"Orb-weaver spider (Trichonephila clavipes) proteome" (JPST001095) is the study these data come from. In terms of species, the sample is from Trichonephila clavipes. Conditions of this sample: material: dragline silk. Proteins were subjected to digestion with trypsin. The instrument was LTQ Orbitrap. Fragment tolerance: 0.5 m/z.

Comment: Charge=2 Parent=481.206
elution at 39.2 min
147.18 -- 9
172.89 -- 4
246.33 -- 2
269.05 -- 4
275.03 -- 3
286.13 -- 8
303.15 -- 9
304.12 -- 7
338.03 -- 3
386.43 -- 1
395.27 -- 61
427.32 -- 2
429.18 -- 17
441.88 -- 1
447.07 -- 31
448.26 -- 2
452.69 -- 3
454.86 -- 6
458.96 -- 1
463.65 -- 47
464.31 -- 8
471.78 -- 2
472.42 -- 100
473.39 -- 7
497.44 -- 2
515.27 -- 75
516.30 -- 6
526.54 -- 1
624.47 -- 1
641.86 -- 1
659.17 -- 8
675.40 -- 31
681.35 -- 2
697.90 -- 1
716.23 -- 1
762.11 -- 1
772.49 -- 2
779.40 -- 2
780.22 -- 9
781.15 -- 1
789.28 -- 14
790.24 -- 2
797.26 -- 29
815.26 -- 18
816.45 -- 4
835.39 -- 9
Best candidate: GDNC(+57.02)PN(+0.98)GVK (confident)
Molecular formula: C37H60N12O16S
Calculated monoisotopic mass: 960.3971 Da
Intensity explained: 79%
Source protein: Uncharacterized protein (TNCV_844411, A0A8X7BLG6)
Measured neutral mass: 960.397 Da
Order not shown by the fragments: P5-N6
Assigned peaks: 147.18 [y1]; 172.89 [b2]; 246.33 [y2]; 269.05 [b3-H2O]; 286.13 [y3-NH3]; 303.15 [y3]; 338.03 [y6^2]; 395.27 [y7^2]; 429.18 [b4-H2O]; 447.07 [b4]; 448.26 [b4 isotope]; 452.69 [y8^2]; 472.42 [parent-H2O^2]; 515.27 [y5]; 516.30 [y5 isotope]; 659.17 [b6]; 675.40 [y6]; 716.23 [b7]; 789.28 [y7]; 790.24 [y7 isotope]; 797.26 [b8-H2O]; 815.26 [b8]; 816.45 [b8 isotope]